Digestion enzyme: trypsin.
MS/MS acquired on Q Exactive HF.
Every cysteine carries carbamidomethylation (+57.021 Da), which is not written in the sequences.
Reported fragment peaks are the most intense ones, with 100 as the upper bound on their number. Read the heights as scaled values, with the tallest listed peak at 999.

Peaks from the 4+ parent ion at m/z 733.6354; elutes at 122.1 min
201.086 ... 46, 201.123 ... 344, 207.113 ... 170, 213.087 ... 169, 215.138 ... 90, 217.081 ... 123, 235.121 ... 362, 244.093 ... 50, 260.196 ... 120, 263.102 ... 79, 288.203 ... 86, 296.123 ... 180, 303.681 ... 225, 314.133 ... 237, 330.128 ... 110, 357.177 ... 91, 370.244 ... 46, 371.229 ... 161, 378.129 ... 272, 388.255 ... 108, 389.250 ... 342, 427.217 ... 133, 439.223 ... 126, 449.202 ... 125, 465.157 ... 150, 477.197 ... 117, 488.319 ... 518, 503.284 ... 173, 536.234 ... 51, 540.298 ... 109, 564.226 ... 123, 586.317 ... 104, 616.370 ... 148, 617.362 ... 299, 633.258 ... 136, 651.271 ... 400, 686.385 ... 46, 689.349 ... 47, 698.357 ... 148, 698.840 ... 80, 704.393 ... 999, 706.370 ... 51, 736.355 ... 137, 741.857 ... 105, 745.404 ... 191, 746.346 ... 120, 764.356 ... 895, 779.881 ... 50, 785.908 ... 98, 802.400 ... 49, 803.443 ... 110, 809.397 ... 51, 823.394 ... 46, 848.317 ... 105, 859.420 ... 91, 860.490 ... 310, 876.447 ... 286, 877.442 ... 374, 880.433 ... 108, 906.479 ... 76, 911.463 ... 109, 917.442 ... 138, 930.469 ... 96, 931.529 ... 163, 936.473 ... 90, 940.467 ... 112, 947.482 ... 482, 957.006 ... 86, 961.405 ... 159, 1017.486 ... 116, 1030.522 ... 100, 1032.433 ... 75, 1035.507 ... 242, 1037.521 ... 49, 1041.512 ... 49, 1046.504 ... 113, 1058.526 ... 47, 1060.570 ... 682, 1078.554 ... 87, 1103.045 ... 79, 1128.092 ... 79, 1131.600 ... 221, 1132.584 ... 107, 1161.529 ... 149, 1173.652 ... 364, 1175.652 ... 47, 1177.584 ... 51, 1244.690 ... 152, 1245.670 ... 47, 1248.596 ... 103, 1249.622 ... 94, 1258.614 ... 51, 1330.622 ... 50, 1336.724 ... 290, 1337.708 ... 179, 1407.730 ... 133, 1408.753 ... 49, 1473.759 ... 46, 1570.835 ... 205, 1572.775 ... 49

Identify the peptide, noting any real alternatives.
LSFDDVVDKTGIAPHYILAMELDQLK
Probability: 99%
Could also be: -

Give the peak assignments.
201.123: b2, 260.196: y2, 330.128: internal DDV, 357.177: internal LDQ, 370.244: y3-H2O, 371.229: y3-NH3, 378.129: internal FDD, 388.255: y3, 465.157: internal SFDD, 477.197: internal FDDV, 503.284: y4, 616.370: y5, 745.404: y6, 785.908: y13 2+, 859.420: y7-NH3, 876.447: y7, 906.479: y16 2+, 930.469: y8-NH3, 936.473: b17 2+, 947.482: y8, 957.006: y17 2+, 1060.570: y9, 1078.554: y19 2+, 1128.092: y20 2+, 1173.652: y10, 1177.584: b11, 1336.724: y11, 1473.759: y12, 1570.835: y13

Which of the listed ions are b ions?
b2, b11 and b17.

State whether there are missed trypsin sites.
Yes: after K9 (1 in all).